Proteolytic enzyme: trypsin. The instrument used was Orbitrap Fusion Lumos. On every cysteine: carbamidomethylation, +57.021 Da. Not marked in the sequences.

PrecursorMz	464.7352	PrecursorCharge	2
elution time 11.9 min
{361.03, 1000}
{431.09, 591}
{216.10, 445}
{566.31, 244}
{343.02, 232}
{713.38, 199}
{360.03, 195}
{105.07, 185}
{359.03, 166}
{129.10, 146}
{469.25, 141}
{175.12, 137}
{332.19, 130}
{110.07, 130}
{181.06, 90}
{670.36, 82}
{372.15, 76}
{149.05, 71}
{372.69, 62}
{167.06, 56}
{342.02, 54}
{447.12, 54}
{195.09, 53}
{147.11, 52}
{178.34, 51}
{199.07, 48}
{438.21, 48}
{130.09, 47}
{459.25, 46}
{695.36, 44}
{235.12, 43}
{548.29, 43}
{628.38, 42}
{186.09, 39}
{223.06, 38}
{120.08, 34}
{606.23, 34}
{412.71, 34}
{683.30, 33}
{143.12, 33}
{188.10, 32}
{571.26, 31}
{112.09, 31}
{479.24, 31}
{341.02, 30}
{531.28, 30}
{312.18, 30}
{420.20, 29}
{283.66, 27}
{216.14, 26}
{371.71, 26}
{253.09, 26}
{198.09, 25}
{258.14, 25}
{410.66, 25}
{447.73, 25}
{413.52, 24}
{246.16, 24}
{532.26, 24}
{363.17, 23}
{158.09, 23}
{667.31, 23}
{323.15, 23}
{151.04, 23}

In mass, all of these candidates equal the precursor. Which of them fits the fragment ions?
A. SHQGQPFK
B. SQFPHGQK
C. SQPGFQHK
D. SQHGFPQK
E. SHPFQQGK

It is B, SQFPHGQK.

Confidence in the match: 99%
Annotation: {"immonium H": 110.07, "immonium F": 120.08, "y1-H2O": 129.10, "y1-NH3": 130.09, "y1": 147.11, "a2": 188.10, "b2-H2O": 198.09, "b2-NH3": 199.07, "b2": 216.10, "y2-NH3": 258.14, "y5^2+": 283.66, "int(HGQ)": 323.15, "y3": 332.19, "b3": 363.17, "y7-NH3^2+": 412.71, "int(PHGQ)": 420.20, "y4": 469.25, "y5": 566.31, "y6": 713.38}